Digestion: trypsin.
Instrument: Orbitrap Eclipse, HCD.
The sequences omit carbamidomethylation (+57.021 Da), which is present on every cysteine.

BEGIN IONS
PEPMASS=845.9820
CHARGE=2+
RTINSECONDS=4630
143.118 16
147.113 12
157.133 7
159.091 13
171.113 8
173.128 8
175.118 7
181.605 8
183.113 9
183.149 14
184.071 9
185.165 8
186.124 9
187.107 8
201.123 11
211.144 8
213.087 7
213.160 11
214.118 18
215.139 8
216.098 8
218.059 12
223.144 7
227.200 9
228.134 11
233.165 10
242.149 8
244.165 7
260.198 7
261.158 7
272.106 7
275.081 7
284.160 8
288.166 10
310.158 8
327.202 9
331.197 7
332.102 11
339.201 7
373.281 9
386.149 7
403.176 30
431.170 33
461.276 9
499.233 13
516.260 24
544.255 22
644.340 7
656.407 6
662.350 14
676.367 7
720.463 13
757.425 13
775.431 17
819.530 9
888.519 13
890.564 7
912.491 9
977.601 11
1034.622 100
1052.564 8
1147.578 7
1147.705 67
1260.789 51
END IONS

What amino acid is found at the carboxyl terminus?
That is lysine (K).

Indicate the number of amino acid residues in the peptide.
Its length is 17 residues.

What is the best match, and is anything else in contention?
GCGGVIIGSAVSFLILK (99%)

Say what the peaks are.
int(IG-CO): 143.118
y1: 147.113
int(IG): 171.113
int(VI-CO): 185.165
int(VS): 187.107
int(VI): 213.160
int(GGV): 214.118
int(GSA): 216.098
b2: 218.059
int(FL-CO): 233.165
y2: 260.198
int(FL): 261.158
b3: 275.081
int(GGVI): 327.202
b4: 332.102
y3: 373.281
a5: 403.176
b5: 431.170
int(SFLI): 461.276
a6: 516.260
b6: 544.255
y6: 720.463
y7: 819.530
y8: 890.564
y9: 977.601
y10: 1034.622
y11: 1147.705
y12: 1260.789

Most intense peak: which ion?
The signal at m/z 1034.622 corresponds to y10, namely the last 10 residues (GSAVSFLILK), charge 1+.

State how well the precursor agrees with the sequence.
+0.4 ppm, based on a calculated m/z of 845.9817.